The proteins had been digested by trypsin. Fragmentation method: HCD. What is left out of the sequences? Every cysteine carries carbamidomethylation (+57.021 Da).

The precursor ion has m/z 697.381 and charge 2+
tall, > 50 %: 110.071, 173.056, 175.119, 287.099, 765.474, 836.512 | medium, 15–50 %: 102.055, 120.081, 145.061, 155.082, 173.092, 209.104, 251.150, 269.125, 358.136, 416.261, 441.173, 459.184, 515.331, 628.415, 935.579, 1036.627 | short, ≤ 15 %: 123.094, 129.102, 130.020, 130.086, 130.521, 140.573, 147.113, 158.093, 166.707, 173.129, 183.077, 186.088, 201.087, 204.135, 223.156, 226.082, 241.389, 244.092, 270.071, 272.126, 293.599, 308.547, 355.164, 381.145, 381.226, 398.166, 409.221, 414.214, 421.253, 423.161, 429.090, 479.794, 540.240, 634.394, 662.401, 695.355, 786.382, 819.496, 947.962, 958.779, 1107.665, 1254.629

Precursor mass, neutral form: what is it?
1392.747 Da, obtained as 2 × (m/z − 1.00728).

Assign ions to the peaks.
175.119: y1, 416.261: y4, 515.331: y5, 628.415: y6, 765.474: y7, 836.512: y8, 935.579: y9, 1036.627: y10, 1107.665: y11, 173.056: b1, 287.099: b2, 358.136: b3, 459.184: b4, 158.093: y1-NH3, 270.071: b2-NH3, 441.173: b4-H2O, 540.240: b5-H2O, 145.061: a1, 155.082: int. AT-H2O, 173.092: int. AT, 186.088: int. NA, 209.104: int. AH, 223.156: int. HL-CO, 251.150: int. HL, 409.221: int. TVAH, 102.055: immonium E, 110.071: immonium H

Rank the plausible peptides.
(carb)-ENATVAHLVGALR 99%

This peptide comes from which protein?
FAS-associated death domain protein (FADD, Q13158), residues 154 to 166.